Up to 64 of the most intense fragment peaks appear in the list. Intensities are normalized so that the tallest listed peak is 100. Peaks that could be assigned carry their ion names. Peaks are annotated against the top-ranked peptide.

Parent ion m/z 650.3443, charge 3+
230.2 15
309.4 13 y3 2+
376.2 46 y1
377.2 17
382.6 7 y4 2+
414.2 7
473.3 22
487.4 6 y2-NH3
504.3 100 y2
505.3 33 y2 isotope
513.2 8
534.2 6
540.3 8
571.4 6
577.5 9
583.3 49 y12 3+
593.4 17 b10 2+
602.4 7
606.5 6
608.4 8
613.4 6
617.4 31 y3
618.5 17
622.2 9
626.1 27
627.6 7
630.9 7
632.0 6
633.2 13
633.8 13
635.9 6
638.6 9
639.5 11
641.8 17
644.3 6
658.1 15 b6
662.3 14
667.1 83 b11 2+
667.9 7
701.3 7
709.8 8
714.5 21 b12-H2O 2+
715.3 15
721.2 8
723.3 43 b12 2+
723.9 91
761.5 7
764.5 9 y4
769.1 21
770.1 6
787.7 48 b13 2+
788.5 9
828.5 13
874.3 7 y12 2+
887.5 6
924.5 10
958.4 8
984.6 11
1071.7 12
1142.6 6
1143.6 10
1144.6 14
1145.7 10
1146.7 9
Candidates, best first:
* DSPTQEREELFIQK[+229.1629] (confidence 0.75)
Neutral mass: 1948.011 Da

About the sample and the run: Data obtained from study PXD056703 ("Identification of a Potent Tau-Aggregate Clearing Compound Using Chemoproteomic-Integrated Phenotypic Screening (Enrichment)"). Material from Homo sapiens was analysed. Sample details: strain: SH-SY5Y; material: cell lysate; extract: streptavidin enrichment of probe-labelled proteins. Enzyme: trypsin. Fragmentation by CID; spectra measured on Orbitrap Fusion Lumos. MS2 resolution: low (0.5 m/z tolerance).